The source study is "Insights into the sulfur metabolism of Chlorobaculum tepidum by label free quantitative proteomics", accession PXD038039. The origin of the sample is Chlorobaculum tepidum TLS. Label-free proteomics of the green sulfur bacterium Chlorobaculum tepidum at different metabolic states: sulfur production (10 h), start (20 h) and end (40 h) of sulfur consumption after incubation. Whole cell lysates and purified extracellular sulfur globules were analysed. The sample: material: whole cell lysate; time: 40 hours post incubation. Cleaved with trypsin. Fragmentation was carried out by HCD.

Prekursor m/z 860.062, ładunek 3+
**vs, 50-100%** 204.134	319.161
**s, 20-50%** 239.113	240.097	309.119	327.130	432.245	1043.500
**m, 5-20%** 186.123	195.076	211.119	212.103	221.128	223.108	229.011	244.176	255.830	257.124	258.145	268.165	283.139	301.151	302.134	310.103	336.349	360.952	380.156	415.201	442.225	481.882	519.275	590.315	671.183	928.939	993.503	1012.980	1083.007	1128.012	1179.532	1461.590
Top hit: QQSAGSYSEMTQYREEIASLN(+0.98)GK
Chance of being right: 90%
Formula: C107H168N30O42S | Calculated monoisotopic mass: 2577.1653 Da | Matched intensity: 53% | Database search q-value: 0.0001 | Source protein: Outer membrane lipoprotein BamD-like domain-containing protein (CT0640, Q8KEP6) | Position in protein: 35-57 | Taxon: Chlorobaculum tepidum | Observed mass: 2577.164 Da
What each peak is: y2-H2O 186.123, y2 204.134, b2-H2O 239.113, b2-NH3 240.097, b2 257.124, y3-H2O 301.151, y3-NH3 302.134, y3 319.161, b3-NH3 327.130, y4 432.245, y5 519.275, y6 590.315, y16++ 928.939, b13 1461.590